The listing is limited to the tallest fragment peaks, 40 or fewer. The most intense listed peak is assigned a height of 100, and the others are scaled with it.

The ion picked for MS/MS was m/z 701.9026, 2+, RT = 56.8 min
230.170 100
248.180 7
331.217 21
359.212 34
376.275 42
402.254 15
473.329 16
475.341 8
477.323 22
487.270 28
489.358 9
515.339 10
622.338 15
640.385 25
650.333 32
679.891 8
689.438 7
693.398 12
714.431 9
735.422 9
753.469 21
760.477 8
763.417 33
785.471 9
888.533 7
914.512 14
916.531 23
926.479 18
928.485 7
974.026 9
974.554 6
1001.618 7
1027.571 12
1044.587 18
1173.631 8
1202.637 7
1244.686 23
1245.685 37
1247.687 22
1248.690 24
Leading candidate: [TMT6plex]-EQYLYTK[TMT6plex], confident, 99%
Bonds covered: 6 of 6 | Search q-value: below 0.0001 | Source protein: AAA+ ATPase domain-containing protein (AFG3L2, A0ABI7W9F3) | Location: 613-619 | Neutral mass: 1401.791 Da
Assigned peaks:
ion	m/z
y1	376.28
y2	477.32
y3	640.39
y4	753.47
y5	916.53
y6	1044.59
b1	359.21
b2	487.27
b3	650.33
b4	763.42
b5	926.48
y6-NH3	1027.57
a1	331.22
a3	622.34
a4	735.42
intact tag	230.17

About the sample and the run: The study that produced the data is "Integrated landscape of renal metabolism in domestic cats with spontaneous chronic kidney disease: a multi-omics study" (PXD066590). Organism: Felis catus. Experimental condition: material: kidney cortex. enzyme=trypsin. These spectra were measured on Orbitrap Fusion Lumos.